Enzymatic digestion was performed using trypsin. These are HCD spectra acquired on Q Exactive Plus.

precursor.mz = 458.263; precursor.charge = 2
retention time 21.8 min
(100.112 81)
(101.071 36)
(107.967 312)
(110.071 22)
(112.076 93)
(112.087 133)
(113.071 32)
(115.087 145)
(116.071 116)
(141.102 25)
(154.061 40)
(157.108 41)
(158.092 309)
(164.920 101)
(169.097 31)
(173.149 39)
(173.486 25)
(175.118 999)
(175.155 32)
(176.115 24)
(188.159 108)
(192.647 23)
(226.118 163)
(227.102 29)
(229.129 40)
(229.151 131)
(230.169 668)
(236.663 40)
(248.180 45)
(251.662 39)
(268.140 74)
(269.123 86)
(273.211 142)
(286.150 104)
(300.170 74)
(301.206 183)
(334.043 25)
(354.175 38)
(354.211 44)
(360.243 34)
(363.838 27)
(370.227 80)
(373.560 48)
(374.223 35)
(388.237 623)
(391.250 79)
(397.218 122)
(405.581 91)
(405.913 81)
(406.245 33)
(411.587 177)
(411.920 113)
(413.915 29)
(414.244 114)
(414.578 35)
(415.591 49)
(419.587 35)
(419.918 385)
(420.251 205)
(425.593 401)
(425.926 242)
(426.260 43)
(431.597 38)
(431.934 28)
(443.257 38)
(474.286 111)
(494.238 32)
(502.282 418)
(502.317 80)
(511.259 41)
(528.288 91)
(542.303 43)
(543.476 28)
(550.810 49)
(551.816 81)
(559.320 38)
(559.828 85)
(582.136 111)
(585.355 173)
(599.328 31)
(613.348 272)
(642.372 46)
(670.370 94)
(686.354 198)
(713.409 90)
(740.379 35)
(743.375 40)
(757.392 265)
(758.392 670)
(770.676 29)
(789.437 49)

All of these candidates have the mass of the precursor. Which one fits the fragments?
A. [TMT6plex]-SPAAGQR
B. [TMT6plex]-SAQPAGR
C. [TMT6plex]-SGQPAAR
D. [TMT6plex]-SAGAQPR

C. Matched b and y ions by option: 5 for A, 6 for B, 8 for C and 5 for D.

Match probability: 0.98
Identified fragments: 175.12 y1; 230.17 whole tag; 502.28 b3; 158.09 y1-NH3; 112.09 imm R-NH3; 397.22 y4-NH3; 414.24 y4; 474.29 a3; 670.37 b5; 300.17 y6^2+; 642.37 a5; 542.30 y5; 157.11 y1-H2O; 229.13 y2-NH3; 354.18 int GQPA; 101.07 imm Q; 374.22 b2; 599.33 b4